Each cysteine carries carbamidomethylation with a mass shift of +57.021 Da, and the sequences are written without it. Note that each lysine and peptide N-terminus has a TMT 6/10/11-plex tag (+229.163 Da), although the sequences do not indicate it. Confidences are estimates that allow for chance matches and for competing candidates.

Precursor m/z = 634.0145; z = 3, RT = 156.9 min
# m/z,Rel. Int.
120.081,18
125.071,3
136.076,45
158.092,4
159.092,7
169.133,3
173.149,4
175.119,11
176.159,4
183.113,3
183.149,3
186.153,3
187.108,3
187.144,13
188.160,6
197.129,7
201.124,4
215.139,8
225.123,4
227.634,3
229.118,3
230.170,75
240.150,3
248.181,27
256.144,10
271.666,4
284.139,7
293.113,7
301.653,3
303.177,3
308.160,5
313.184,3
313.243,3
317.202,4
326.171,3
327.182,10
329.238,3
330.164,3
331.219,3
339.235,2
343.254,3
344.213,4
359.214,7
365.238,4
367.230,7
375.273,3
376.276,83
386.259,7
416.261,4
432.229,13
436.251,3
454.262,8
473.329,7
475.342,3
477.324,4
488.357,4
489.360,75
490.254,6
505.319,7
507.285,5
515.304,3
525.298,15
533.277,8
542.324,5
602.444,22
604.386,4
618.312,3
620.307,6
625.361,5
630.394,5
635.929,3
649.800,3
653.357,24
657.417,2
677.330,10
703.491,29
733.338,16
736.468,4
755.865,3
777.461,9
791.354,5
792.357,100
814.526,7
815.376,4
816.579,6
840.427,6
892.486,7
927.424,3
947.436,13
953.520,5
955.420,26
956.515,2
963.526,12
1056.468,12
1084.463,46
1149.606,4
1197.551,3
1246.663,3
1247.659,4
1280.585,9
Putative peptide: SDTSGDYEITLLK
Conf.: confident
Theoretical neutral mass: 1899.0243 Da
Cleavages seen: 12 of 12
Protein: Annexin A3 (ANXA3, P12429)
Protein's organism: Homo sapiens
Neutral mass: 1899.022 Da
Order taken from the database: none
Fragment annotation: 792.357 b6, 376.276 y1, 230.170 cleaved tag, 489.360 y2, 1084.463 b8, 136.076 Imm-Y, 703.491 y4, 955.420 b7, 602.444 y3, 187.144 internal-IT-CO, 432.229 b2, 1056.468 a8, 677.330 b5, 1280.585 b10-H2O, 533.277 b3, 215.139 internal-IT, 293.113 internal-YE, 197.129 internal-IT-H2O, 620.307 b4, 816.579 y5, 317.202 b1, 927.424 a7, 1197.551 b9

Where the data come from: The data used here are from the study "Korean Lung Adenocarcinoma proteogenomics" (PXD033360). Species: Homo sapiens. Experimental condition: material: lung tissue; clinical group: never-smoker lung adenocarcinoma without EGFR or ALK alteration; extract: tryptic peptides, high-pH reversed-phase fraction, global proteome; fraction: 10. Protein digestion was performed with trypsin. Acquired on Q Exactive with HCD.